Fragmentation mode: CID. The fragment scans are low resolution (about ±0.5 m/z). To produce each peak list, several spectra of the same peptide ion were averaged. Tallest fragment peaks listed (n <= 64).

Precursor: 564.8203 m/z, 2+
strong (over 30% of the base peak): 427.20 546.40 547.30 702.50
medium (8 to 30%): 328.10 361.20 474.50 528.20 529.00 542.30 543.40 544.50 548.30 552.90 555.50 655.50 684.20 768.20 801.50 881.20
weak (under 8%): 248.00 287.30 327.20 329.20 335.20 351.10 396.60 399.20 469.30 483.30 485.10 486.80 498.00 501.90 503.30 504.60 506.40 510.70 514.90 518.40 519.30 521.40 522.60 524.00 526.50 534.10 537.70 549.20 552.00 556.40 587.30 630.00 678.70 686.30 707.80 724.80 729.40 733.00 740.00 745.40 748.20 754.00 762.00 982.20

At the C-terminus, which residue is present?
Lysine, written K.

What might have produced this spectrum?
C(pyrocam)ALVDLLITK, probability 99%

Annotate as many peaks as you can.
702.50 (y6) | 427.20 (b4) | 768.20 (b7) | 361.20 (y3) | 328.10 (b3) | 801.50 (y7) | 655.50 (b6) | 474.50 (y4) | 542.30 (b5) | 399.20 (a4) | 587.30 (y5)

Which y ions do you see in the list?
y3, y4, y5, y6 and y7.